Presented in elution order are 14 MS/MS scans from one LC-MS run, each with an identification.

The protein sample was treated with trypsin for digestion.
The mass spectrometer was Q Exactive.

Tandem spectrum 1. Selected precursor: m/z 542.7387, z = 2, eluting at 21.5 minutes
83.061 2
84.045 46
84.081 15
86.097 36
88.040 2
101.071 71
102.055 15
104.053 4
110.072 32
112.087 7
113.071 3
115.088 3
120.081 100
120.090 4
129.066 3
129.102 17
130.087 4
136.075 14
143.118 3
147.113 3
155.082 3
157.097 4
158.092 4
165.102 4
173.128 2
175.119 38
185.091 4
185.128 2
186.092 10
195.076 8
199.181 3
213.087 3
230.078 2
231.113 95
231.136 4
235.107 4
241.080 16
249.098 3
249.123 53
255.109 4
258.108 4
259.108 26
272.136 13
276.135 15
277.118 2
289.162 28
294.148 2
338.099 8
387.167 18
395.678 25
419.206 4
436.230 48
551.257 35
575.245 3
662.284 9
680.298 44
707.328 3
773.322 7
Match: EFQEDFNR, almost certain
Matched intensity: 64%
Interpreted peaks: 120.081 immonium F, 101.071 immonium Q, 249.123 a2, 436.230 y3, 84.045 immonium E-H2O, 680.298 y5, 175.119 y1, 551.257 y4, 289.162 y2, 259.108 b2-H2O, 395.678 y6-H2O(2+), 387.167 b3-H2O, 276.135 y4(2+), 102.055 a1, 272.136 y2-NH3, 662.284 y5-H2O, 112.087 immonium R-NH3, 419.206 y3-NH3, 258.108 internal QE, 158.092 y1-NH3, 277.118 b2, 88.040 immonium D

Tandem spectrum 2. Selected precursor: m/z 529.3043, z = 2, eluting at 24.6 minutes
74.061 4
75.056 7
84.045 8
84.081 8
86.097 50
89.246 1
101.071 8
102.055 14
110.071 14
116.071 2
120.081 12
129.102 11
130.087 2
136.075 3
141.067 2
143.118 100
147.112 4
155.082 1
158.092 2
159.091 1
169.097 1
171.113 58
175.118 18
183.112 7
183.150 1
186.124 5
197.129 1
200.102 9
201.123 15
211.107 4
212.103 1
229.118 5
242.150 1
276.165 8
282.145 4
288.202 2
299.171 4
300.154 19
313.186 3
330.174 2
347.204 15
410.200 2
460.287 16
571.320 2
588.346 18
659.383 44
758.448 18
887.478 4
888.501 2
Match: GIEVAQIATR, almost certain
Matched intensity: 83%
Interpreted peaks: 143.118 a2, 171.113 b2, 86.097 immonium L/I, 659.383 y6, 300.154 b3, 588.346 y5, 175.118 y1, 758.448 y7, 460.287 y4, 201.123 internal EV-CO, 347.204 y3, 102.055 immonium E, 200.102 internal AQ, 101.071 immonium Q, 276.165 y2, 84.045 immonium E-H2O, 229.118 internal EV, 299.171 internal VAQ, 282.145 b3-H2O, 74.061 immonium T, 211.107 internal EV-H2O, 313.186 internal AQI, 158.092 y1-NH3, 571.320 y5-NH3, 330.174 y3-NH3, 242.150 internal QI

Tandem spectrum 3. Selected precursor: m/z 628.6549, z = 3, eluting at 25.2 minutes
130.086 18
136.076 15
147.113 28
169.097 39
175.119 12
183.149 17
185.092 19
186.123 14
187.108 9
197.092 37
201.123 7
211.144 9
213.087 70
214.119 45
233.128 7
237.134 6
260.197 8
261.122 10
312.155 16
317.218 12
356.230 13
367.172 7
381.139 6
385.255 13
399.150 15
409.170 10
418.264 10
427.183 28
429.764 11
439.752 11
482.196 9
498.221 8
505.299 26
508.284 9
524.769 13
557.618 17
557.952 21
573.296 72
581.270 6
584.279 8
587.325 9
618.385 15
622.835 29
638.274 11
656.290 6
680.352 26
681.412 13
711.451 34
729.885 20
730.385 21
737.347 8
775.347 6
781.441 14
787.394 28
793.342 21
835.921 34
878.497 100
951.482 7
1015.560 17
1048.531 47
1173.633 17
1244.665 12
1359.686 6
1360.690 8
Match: VNPDVDAGTHPYISTGLK, almost certain
Matched intensity: 66%
Interpreted peaks: 878.497 y8, 213.087 internal PD, 214.119 b2, 197.092 b2-NH3, 835.921 y16(2+), 622.835 y12(2+), 427.183 internal PDVD, 147.113 y1, 787.394 y15(2+), 505.299 y5, 680.352 y13(2+), 557.952 y16(3+) 13C, 730.385 y14(2+) 13C, 729.885 y14(2+), 185.092 internal PD-CO, 130.086 y1-NH3, 1173.633 y11, 557.618 y16(3+), 1015.560 y9, 312.155 internal PDV, 136.076 immonium Y, 618.385 y6, 781.441 y7, 186.123 a2, 1244.665 y12, 317.218 y3, 439.752 y8(2+), 409.170 b4-NH3, 261.122 internal PY, 418.264 y4, 508.284 y9(2+), 587.325 y11(2+), 260.197 y2, 498.221 internal PDVDA, 1360.690 y13 13C, 233.128 internal PY-CO, 367.172 internal AGTH, 201.123 y4-NH3(2+), 1359.686 y13

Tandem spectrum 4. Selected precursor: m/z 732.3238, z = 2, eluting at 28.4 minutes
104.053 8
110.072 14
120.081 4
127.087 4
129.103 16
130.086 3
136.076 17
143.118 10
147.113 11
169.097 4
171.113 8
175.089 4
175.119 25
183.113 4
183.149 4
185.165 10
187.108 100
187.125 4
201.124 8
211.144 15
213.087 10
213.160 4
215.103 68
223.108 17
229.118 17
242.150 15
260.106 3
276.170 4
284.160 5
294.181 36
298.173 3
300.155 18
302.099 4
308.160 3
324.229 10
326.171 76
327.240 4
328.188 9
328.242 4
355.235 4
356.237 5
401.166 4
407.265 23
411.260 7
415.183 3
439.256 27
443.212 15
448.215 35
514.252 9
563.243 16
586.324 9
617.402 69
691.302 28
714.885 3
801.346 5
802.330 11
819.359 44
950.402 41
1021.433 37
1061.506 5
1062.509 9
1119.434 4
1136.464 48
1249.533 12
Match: DVLDAMQQDSGER, almost certain
Matched intensity: 53%
Interpreted peaks: 187.108 a2, 215.103 b2, 1136.464 y10, 819.359 y7, 950.402 y8, 1021.433 y9, 448.215 y4, 691.302 y6, 175.119 y1, 300.155 internal LDA, 229.118 internal LD, 563.243 y5, 443.212 b4, 802.330 y7-NH3, 185.165 internal VL-CO, 328.188 b3, 514.252 b5, 201.124 internal LD-CO, 104.053 immonium M, 801.346 y7-H2O, 213.160 internal VL, 1119.434 y10-NH3, 260.106 internal MQ

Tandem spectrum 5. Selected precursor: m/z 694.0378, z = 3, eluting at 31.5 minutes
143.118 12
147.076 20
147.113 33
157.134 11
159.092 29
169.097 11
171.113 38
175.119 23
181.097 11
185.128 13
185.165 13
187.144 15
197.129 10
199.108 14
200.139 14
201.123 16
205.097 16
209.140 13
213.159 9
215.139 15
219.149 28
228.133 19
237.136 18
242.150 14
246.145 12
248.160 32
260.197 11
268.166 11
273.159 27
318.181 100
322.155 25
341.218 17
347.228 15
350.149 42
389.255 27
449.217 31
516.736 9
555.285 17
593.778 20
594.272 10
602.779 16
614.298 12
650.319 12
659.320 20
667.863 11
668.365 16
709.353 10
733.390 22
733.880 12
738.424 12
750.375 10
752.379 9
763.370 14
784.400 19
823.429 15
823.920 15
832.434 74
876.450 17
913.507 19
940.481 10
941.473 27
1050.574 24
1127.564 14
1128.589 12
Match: IGFVPTMGNLHSGHATLVTK, almost certain
Matched intensity: 35%
Interpreted peaks: 318.181 b3, 832.434 y16(2+), 171.113 b2, 147.113 y1, 248.160 y2, 1050.574 y10, 733.390 y14(2+), 913.507 y9, 668.365 y13(2+) 13C, 347.228 y3, 823.920 y16-NH3(2+), 823.429 y16-H2O(2+), 614.298 internal PTMGNL, 143.118 a2, 667.863 y13(2+)

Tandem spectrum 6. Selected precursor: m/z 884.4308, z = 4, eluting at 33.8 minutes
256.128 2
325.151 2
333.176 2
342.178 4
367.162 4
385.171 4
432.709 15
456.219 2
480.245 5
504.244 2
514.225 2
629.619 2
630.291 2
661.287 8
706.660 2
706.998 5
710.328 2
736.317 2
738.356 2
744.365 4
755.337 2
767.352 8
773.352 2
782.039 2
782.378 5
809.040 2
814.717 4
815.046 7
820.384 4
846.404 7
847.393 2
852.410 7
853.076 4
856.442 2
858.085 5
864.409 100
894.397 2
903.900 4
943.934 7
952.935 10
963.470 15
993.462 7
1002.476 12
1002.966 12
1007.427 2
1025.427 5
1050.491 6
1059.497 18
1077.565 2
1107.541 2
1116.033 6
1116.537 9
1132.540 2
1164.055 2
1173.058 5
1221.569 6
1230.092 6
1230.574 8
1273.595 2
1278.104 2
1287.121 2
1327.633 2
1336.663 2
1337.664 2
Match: ETLEYHHDKHHNTYVVNLNNLVPGTEFEGK, highly likely
Matched intensity: 79%
Interpreted peaks: 864.409 y8, 1059.497 b17(2+), 432.709 y8(2+), 963.470 y9, 1002.476 b16(2+), 952.935 b15(2+), 1116.537 b18(2+) 13C, 767.352 y7, 661.287 internal PGTEFE, 846.404 y8-H2O, 943.934 b15-H2O(2+), 993.462 b16-H2O(2+), 1230.092 b20(2+), 1221.569 b20-NH3(2+), 1116.033 b18(2+), 1050.491 b17-H2O(2+), 1025.427 b8, 480.245 y4, 782.378 b19(3+), 1173.058 b19(2+), 858.085 b21(3+), 342.178 internal NLN, 820.384 b20(3+), 385.171 internal PGTE, 744.365 b18(3+), 710.328 y6, 856.442 y16-H2O(2+), 1107.541 b18-NH3(2+), 773.352 b6, 847.393 y8-NH3, 706.660 b17(3+), 1278.104 b21-NH3(2+), 256.128 internal PGT, 1327.633 b22-NH3(2+), 1164.055 b19-H2O(2+), 456.219 internal NLNN, 755.337 b6-H2O, 1007.427 b8-H2O, 894.397 b14-H2O(2+), 333.176 y3

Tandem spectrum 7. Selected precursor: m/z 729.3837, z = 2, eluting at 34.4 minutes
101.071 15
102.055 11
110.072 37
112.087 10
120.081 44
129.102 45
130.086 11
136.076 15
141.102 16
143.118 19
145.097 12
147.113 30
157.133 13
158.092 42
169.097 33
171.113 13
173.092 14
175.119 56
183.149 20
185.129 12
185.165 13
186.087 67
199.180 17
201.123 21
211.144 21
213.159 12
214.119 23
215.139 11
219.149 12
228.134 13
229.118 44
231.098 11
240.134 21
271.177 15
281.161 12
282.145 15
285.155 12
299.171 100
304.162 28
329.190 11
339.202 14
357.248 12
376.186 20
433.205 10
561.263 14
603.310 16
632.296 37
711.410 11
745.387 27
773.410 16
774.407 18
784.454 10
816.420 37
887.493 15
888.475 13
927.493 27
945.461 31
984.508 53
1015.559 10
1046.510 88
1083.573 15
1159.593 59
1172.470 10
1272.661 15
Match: NALLTEAIAQEER, almost certain
Matched intensity: 47%
Interpreted peaks: 299.171 b3, 1046.510 y9, 186.087 b2, 1159.593 y10, 175.119 y1, 158.092 a2, 632.296 y5, 816.420 y7, 945.461 y8, 304.162 y2, 745.387 y6, 101.071 immonium Q, 271.177 a3, 282.145 b3-NH3, 561.263 y4, 157.133 internal AL-CO, 185.129 internal AL, 281.161 b3-H2O, 231.098 internal TE, 102.055 immonium E, 215.139 internal LT, 433.205 y3, 112.087 immonium R-NH3
Another precursor seems to contribute: VEFVGPQVGEELR, charge 2, m/z 729.88; its peaks: 229.118 b2, 376.186 b3, 603.310 y5, 927.493 y8, 984.508 y9, 1083.573 y10

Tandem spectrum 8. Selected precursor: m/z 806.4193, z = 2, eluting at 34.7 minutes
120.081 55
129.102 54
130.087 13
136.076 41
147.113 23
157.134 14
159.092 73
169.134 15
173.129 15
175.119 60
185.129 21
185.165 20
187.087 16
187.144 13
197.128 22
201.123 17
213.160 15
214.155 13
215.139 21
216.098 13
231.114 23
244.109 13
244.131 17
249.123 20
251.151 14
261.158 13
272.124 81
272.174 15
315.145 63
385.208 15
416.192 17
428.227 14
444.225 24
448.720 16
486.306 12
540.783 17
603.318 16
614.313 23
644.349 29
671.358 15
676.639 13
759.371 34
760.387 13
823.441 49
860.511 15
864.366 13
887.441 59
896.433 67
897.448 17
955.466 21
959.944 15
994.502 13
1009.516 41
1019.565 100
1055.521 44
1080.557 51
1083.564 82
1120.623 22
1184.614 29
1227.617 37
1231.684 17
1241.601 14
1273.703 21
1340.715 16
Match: DGVLFALHDNNLQR, almost certain
Matched intensity: 32%
Interpreted peaks: 272.124 b3, 896.433 y7, 175.119 y1, 120.081 immonium F, 1080.557 y9, 1009.516 y8, 1227.617 y10, 759.371 y6, 644.349 y5, 614.313 y10(2+), 244.131 a3, 540.783 y9(2+), 1340.715 y11, 603.318 b6, 448.720 y7(2+), 385.208 b4

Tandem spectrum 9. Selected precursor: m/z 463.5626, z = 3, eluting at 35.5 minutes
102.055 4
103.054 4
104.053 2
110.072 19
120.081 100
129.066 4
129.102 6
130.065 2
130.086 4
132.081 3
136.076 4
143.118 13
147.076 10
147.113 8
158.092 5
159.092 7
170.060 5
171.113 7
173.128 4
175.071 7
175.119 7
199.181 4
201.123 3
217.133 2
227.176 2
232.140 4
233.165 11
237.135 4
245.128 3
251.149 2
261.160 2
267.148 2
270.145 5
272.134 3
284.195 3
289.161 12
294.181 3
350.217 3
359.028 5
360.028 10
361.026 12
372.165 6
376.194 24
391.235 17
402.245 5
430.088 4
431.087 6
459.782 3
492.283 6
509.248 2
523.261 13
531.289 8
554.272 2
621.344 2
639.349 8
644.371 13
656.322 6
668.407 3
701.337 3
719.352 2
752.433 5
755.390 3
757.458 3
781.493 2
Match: YAHVTFFFSGGR, almost certain
Matched intensity: 46%
Interpreted peaks: 120.081 immonium F, 376.194 y4, 110.072 immonium H, 523.261 y5, 289.161 y3, 175.119 y1, 372.165 b3, 158.092 y1-NH3, 173.128 internal VT-CO, 136.076 immonium Y, 232.140 y2, 237.135 internal HV, 272.134 y3-NH3, 701.337 b6-H2O, 201.123 internal VT, 719.352 b6, 554.272 b5-H2O
Another precursor seems to contribute: SSLFTPFK, charge 2, m/z 463.75; its peaks: 147.113 y1, 175.071 b2, 294.181 y2, 391.235 y3, 492.283 y4, 639.349 y5, 752.433 y6

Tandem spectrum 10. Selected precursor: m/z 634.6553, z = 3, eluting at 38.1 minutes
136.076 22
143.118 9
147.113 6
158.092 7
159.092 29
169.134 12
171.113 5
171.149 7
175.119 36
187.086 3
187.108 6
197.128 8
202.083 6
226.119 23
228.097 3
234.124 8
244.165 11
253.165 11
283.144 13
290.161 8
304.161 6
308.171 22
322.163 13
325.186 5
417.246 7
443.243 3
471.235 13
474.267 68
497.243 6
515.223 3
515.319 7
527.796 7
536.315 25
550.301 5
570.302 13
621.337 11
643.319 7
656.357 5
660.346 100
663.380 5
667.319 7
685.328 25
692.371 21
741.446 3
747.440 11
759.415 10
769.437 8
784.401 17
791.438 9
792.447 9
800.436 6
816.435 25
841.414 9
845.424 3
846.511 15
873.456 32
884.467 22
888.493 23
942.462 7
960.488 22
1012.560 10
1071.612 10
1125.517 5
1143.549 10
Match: GLHYVDVGTSGGVWGLER, almost certain
Matched intensity: 61%
Interpreted peaks: 660.346 y5, 474.267 y4, 175.119 y1, 873.456 y8, 159.092 immonium W, 816.435 y7, 685.328 b6, 308.171 b3, 960.488 y9, 136.076 immonium Y, 784.401 b7, 322.163 y5-NH3(2+), 471.235 b4, 570.302 b5, 1143.549 b12, 759.415 y6, 143.118 a2, 841.414 b8, 290.161 b3-H2O, 643.319 y5-NH3, 667.319 b6-H2O, 942.462 b9, 417.246 y3, 158.092 y1-NH3, 304.161 y2, 202.083 internal SGG, 171.113 b2, 515.223 internal HYVD, 443.243 a4
Another precursor seems to contribute: LRPMTGLDKPVAAFLDR, charge 3, m/z 634.02; its peaks: 550.301 y4, 621.337 y5, 656.357 b6, 692.371 y6, 769.437 b7, 791.438 y7, 884.467 b8, 888.493 y8, 1012.560 b9

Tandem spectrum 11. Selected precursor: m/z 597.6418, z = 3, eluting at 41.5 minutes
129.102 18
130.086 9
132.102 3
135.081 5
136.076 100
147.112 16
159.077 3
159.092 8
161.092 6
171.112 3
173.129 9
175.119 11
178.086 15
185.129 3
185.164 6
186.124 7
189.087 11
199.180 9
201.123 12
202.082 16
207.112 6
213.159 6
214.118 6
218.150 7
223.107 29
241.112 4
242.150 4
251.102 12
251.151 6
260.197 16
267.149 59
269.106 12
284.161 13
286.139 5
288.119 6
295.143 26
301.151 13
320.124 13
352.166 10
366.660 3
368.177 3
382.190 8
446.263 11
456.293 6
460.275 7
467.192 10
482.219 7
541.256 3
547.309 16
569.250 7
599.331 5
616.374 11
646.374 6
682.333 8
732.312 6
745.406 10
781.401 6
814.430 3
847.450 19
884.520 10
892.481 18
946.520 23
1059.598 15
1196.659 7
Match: YSNVMHIVSNVTGELK, almost certain
Matched intensity: 46%
Interpreted peaks: 136.076 immonium Y, 223.107 a2, 946.520 y9, 847.450 y8, 129.102 y1-H2O, 547.309 y5, 147.112 y1, 260.197 y2, 1059.598 y10, 301.151 internal SNV, 251.102 b2, 446.263 y4, 130.086 y1-NH3, 382.190 internal MHI, 1196.659 y11, 482.219 internal NVMH, 646.374 y6, 732.312 b6, 288.119 internal TGE, 814.430 y15(2+), 368.177 internal VMH, 366.660 b6(2+)

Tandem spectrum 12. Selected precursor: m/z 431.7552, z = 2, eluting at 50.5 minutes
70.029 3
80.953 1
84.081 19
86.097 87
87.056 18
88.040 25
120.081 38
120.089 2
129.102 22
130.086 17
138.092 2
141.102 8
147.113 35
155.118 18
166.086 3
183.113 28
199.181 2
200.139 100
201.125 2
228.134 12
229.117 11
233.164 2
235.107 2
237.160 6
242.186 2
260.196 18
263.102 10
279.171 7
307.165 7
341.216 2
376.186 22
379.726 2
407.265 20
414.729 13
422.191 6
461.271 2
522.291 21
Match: NLLDFLK, almost certain
Matched intensity: 81%
Interpreted peaks: 200.139 a2, 86.097 immonium L/I, 120.081 immonium F, 147.113 y1, 88.040 immonium D, 376.186 internal LDF, 129.102 y1-H2O, 522.291 y4, 407.265 y3, 84.081 immonium K-NH3, 260.196 y2, 87.056 a1, 130.086 y1-NH3, 228.134 b2, 229.117 internal LD, 263.102 internal DF, 201.125 internal LD-CO, 242.186 y2-H2O, 341.216 b3, 235.107 internal DF-CO

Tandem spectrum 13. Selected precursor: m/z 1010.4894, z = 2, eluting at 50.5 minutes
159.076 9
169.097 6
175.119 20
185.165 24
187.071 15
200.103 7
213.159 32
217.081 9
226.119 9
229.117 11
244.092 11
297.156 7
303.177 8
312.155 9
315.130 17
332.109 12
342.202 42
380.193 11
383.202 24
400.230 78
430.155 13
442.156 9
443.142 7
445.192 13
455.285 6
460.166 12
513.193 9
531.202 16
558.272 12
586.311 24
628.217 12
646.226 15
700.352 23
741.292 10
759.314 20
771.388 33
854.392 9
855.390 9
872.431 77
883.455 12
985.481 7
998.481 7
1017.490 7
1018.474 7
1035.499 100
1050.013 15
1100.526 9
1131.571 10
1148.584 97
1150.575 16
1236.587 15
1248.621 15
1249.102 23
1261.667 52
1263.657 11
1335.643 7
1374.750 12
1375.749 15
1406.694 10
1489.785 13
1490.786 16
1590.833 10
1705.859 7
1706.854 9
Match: DAQDTDLLLYTANWPGAR, almost certain
Matched intensity: 77%
Interpreted peaks: 1035.499 y9, 1148.584 y10, 400.230 y4, 872.431 y8, 1261.667 y11, 342.202 internal DLL, 771.388 y7, 586.311 y5, 383.202 y4-NH3, 700.352 y6, 175.119 y1, 759.314 b7, 315.130 b3, 1490.786 y13 13C, 531.202 b5, 187.071 b2, 1375.749 y12 13C, 646.226 b6, 1489.785 y13, 430.155 b4, 445.192 internal DTDL, 1374.750 y12, 460.166 internal QDTD, 628.217 b6-H2O, 332.109 internal DTD, 229.117 internal DL, 244.092 internal QD, 1590.833 y14, 217.081 internal DT, 226.119 internal PGA, 855.390 b8-H2O 13C, 513.193 b5-H2O, 159.076 a2, 854.392 b8-H2O, 1706.854 y15 13C, 303.177 y3, 200.103 internal AQ, 1705.859 y15, 1017.490 y9-H2O, 985.481 b9, 1018.474 y9-NH3, 455.285 internal DLLL

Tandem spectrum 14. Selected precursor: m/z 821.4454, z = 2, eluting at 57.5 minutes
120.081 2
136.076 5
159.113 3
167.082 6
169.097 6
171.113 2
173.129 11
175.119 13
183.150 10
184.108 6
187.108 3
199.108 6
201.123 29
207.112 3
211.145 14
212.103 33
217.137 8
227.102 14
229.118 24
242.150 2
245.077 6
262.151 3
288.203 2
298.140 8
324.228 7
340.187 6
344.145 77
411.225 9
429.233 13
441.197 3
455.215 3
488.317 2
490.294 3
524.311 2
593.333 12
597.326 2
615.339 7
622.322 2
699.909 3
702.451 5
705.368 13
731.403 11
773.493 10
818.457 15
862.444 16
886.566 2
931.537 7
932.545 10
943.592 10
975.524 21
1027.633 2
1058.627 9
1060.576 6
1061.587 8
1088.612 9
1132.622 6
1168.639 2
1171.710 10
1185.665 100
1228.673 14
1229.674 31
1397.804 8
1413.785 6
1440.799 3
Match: VEDIPLLMNELISR, almost certain
Matched intensity: 52%
Interpreted peaks: 1185.665 y10, 344.145 b3, 201.123 a2, 229.118 b2, 975.524 y8, 862.444 y7, 211.145 internal IP, 175.119 y1, 593.333 y10(2+), 731.403 y6, 183.150 internal IP-CO, 1088.612 y9, 324.228 internal IPL, 245.077 internal ED, 1413.785 y12, 455.215 internal EDIP, 262.151 y2, 488.317 y4, 1168.639 y10-NH3